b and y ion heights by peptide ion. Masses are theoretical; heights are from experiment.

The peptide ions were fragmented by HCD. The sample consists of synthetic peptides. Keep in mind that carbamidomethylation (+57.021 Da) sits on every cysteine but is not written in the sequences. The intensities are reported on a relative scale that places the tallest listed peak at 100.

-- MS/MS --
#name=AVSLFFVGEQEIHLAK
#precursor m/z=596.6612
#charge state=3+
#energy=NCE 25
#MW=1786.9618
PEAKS
147.113 / 3 = y(1)
171.113 / 26 = b(2)
218.150 / 3 = y(2)
258.145 / 7 = b(3)
331.234 / 4 = y(3)
371.229 / 2 = b(4)
419.743 / 1 = y(7)^2
468.293 / 6 = y(4)
512.775 / 5 = y(9)^2
518.297 / 1 = b(5)
562.309 / 8 = y(10)^2
581.377 / 2 = y(5)
635.843 / 17 = y(11)^2
709.377 / 38 = y(12)^2
765.919 / 11 = y(13)^2
809.435 / 100 = y(14)^2
821.435 / 1 = b(15)^2
821.456 / 1 = b(8)
838.478 / 4 = y(7)
858.970 / 2 = y(15)^2
967.521 / 2 = y(8)
1024.542 / 20 = y(9)
1123.611 / 7 = y(10)
1270.679 / 3 = y(11)
1417.747 / 1 = y(12)

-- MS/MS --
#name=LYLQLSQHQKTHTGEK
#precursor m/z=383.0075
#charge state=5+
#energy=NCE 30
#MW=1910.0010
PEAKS
147.113 / 31 = y(1)
276.155 / 6 = y(2)
277.155 / 100 = b(2)
286.145 / 6 = y(5)^2
333.177 / 18 = y(3)
336.669 / 7 = y(6)^2
355.853 / 11 = y(9)^3
390.239 / 21 = b(3)
400.717 / 2 = y(7)^2
427.550 / 40 = y(11)^3
434.225 / 31 = y(4)
464.746 / 2 = y(8)^2
465.244 / 9 = y(12)^3
493.269 / 2 = b(12)^3
518.297 / 6 = b(4)
533.275 / 38 = y(9)^2
571.283 / 17 = y(5)
597.305 / 2 = y(10)^2
640.821 / 20 = y(11)^2
672.331 / 15 = y(6)
697.363 / 7 = y(12)^2
800.426 / 12 = y(7)
928.485 / 8 = y(8)

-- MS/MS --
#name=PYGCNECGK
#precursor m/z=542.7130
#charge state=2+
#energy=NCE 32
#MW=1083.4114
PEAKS
147.113 / 9 = y(1)
204.134 / 10 = y(2)
261.123 / 22 = b(2)
318.145 / 4 = b(3)
364.165 / 24 = y(3)
493.208 / 10 = y(4)
494.187 / 7 = y(8)^2
607.250 / 10 = y(5)
767.281 / 13 = y(6)
824.303 / 100 = y(7)
987.366 / 74 = y(8)

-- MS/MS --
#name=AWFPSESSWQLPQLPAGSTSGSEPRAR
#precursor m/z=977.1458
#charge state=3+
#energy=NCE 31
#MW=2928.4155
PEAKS
175.119 / 3 = y(1)
246.156 / 1 = y(2)
250.159 / 6 = y(4)^2
258.124 / 100 = b(2)
314.680 / 1 = y(5)^2
386.707 / 1 = y(7)^2
405.192 / 7 = b(3)
430.223 / 2 = y(8)^2
480.746 / 2 = y(9)^2
499.310 / 15 = y(4)
502.245 / 1 = b(4)
524.263 / 1 = y(10)^2
552.773 / 3 = y(11)^2
588.292 / 2 = y(12)^2
636.818 / 28 = y(13)^2
693.360 / 5 = y(14)^2
718.320 / 1 = b(6)
757.390 / 1 = y(15)^2
772.406 / 1 = y(7)
805.916 / 74 = y(16)^2
859.438 / 1 = y(8)
862.458 / 20 = y(17)^2
926.487 / 15 = y(18)^2
960.486 / 1 = y(9)
1019.527 / 11 = y(19)^2
1047.518 / 1 = y(10)
1063.043 / 10 = y(20)^2
1104.539 / 1 = y(11)
1106.559 / 16 = y(21)^2
1171.080 / 6 = y(22)^2
1214.596 / 13 = y(23)^2
1263.123 / 71 = y(24)^2
1272.629 / 3 = y(13)
1319.605 / 1 = b(11)
1336.657 / 14 = y(25)^2
1610.824 / 1 = y(16)

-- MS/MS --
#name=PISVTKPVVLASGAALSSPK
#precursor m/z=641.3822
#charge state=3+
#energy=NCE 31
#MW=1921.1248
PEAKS
147.113 / 10 = y(1)
211.144 / 69 = b(2)
244.166 / 30 = y(2)
298.176 / 16 = b(3)
331.198 / 18 = y(3)
362.224 / 4 = b(7)^2
397.245 / 8 = b(4)
409.224 / 4 = y(9)^2
411.758 / 9 = b(8)^2
418.230 / 19 = y(4)
461.292 / 20 = b(9)^2
498.292 / 11 = b(5)
501.285 / 3 = y(11)^2
517.834 / 18 = b(10)^2
531.314 / 17 = y(5)
553.353 / 10 = b(11)^2
596.869 / 3 = b(12)^2
602.351 / 28 = y(6)
625.379 / 4 = b(13)^2
626.387 / 12 = b(6)
648.880 / 8 = y(14)^2
660.898 / 3 = b(14)^2
673.388 / 20 = y(7)
696.417 / 3 = b(15)^2
712.927 / 6 = y(15)^2
730.409 / 57 = y(8)
763.451 / 10 = y(16)^2
812.985 / 5 = y(17)^2
817.441 / 100 = y(9)
822.508 / 10 = b(8)
856.501 / 72 = y(18)^2
888.479 / 84 = y(10)
913.043 / 16 = y(19)^2
921.577 / 21 = b(9)
1001.563 / 35 = y(11)
1034.661 / 7 = b(10)
1100.631 / 12 = y(12)
1296.752 / 40 = y(14)

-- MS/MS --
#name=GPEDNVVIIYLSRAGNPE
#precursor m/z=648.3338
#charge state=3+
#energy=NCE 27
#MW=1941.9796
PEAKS
148.060 / 14 = y(1)
155.081 / 3 = b(2)
245.113 / 100 = y(2)
284.124 / 2 = b(3)
359.156 / 6 = y(3)
399.151 / 4 = b(4)
422.220 / 3 = y(8)^2
487.215 / 5 = y(5)
503.751 / 4 = y(9)^2
612.262 / 11 = b(6)
643.316 / 7 = y(6)
711.331 / 13 = b(7)
728.893 / 5 = b(13)^2
730.348 / 27 = y(7)
764.412 / 3 = b(14)^2
792.923 / 3 = b(15)^2
824.415 / 27 = b(8)
843.432 / 20 = y(8)
849.944 / 23 = b(16)^2
937.499 / 20 = b(9)
1006.495 / 23 = y(9)
1100.562 / 6 = b(10)
1119.579 / 6 = y(10)

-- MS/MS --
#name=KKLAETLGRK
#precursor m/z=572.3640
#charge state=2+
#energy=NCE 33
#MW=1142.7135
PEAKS
147.113 / 39 = y(1)
257.197 / 93 = b(2)
370.281 / 19 = b(3)
774.447 / 70 = y(7)
887.531 / 100 = y(8)
1015.626 / 49 = y(9)

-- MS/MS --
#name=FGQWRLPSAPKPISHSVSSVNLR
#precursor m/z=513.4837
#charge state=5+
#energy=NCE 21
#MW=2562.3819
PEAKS
175.119 / 5 = y(1)
205.097 / 9 = b(2)
333.156 / 3 = b(3)
394.714 / 7 = b(6)^2
402.246 / 22 = y(3)
423.568 / 8 = b(11)^3
431.243 / 4 = y(8)^2
432.574 / 16 = y(12)^3
499.773 / 13 = y(9)^2
501.314 / 7 = y(4)
507.623 / 100 = y(14)^3
522.275 / 10 = b(9)^2
568.311 / 10 = b(15)^3
588.346 / 14 = y(5)
592.664 / 24 = y(17)^3
597.321 / 18 = b(16)^3
630.344 / 10 = b(17)^3
630.358 / 10 = y(18)^3
648.357 / 37 = y(12)^2
675.378 / 46 = y(6)
688.366 / 11 = b(19)^3
774.447 / 6 = y(7)
1043.542 / 4 = b(9)

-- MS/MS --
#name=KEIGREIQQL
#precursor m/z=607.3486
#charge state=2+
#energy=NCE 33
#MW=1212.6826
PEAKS
132.102 / 8 = y(1)
258.145 / 10 = b(2)
260.160 / 14 = y(2)
357.201 / 3 = b(6)^2
371.229 / 7 = b(3)
388.219 / 3 = y(3)
413.743 / 6 = b(7)^2
477.772 / 32 = b(8)^2
541.801 / 34 = b(9)^2
584.352 / 10 = b(5)
713.394 / 11 = b(6)
786.447 / 2 = y(6)
826.478 / 45 = b(7)
843.468 / 58 = y(7)
954.537 / 85 = b(8)
956.552 / 100 = y(8)
1082.595 / 6 = b(9)
1085.595 / 81 = y(9)